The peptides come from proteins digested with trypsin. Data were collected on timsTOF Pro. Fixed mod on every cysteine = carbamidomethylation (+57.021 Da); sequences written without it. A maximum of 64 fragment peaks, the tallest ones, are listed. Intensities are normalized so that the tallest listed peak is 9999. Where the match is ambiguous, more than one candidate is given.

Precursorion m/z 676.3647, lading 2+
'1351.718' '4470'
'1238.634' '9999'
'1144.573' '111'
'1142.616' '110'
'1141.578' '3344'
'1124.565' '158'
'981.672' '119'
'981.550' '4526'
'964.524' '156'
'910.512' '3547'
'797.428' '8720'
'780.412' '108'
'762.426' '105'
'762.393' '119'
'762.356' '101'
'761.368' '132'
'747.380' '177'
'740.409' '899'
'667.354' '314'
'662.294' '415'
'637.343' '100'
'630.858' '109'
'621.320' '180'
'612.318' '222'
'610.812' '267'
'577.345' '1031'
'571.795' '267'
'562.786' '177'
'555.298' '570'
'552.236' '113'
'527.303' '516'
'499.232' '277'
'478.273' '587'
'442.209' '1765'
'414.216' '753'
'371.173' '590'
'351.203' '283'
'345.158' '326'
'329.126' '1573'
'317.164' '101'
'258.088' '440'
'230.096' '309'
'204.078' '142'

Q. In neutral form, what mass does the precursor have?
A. The neutral mass is 1350.715 Da, from (m/z − 1.00728) × 2.

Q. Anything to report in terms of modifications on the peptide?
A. The answer is no.

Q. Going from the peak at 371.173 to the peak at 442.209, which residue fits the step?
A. The difference is 71.036, which corresponds to alanine (A), residue mass 71.037.

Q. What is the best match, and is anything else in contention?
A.
1. LPCAIGYVGFVR 0.99

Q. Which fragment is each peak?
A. 230.096 -> internal PC-CO; 258.088 -> internal PC; 329.126 -> internal PCA; 345.158 -> internal CAI; 371.173 -> b(3); 414.216 -> a(4); 442.209 -> b(4); 478.273 -> y(4); 499.232 -> internal PCAIG; 527.303 -> a(5); 555.298 -> b(5); 562.786 -> y(10)-NH3++; 577.345 -> y(5); 612.318 -> b(6); 662.294 -> internal PCAIGY; 667.354 -> precursor-H2O++; 740.409 -> y(6); 797.428 -> y(7); 910.512 -> y(8); 964.524 -> y(9)-NH3; 981.550 -> y(9); 1124.565 -> y(10)-NH3; 1141.578 -> y(10); 1238.634 -> y(11); 1351.718 -> precursor

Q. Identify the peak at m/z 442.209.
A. m/z: 442.209 | Ion: b(4) | Description: the first 4 residues (LPCA), charge 1+

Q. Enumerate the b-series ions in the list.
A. b3, b4, b5 and b6.

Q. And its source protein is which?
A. Complement factor H (LOC110524788, A0A8C7PFF8, Oncorhynchus mykiss), residues 62 to 73; it is shared, with other genes numbering 3.

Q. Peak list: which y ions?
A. y4, y5, y6, y7, y8, y9, y10 and y11.